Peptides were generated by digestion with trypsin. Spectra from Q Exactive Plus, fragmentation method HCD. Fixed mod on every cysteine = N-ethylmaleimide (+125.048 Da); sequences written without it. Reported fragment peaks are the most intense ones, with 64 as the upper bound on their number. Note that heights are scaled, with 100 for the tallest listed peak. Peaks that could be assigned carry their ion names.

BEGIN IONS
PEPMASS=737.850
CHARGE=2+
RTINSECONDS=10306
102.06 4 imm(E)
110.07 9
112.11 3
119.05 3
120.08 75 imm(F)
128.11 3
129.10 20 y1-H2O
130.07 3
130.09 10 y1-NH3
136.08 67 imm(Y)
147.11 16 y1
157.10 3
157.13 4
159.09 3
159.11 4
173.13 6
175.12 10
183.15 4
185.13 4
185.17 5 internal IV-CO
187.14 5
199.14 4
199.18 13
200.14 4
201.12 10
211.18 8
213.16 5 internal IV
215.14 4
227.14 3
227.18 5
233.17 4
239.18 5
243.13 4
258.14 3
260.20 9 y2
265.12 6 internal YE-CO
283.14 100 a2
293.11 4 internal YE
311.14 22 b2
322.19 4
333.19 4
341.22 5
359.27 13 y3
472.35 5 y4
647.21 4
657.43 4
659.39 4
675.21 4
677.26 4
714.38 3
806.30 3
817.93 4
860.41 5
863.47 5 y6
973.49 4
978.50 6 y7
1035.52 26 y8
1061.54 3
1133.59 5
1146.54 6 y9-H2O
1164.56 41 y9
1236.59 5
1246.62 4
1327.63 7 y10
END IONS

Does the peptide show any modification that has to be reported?
No reportable modification.

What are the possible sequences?
1. FYEGDCYIVLK [99%]

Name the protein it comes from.
Protein flightless-1 (fliI, Q24020), residues 520 to 530.

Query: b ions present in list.
b2.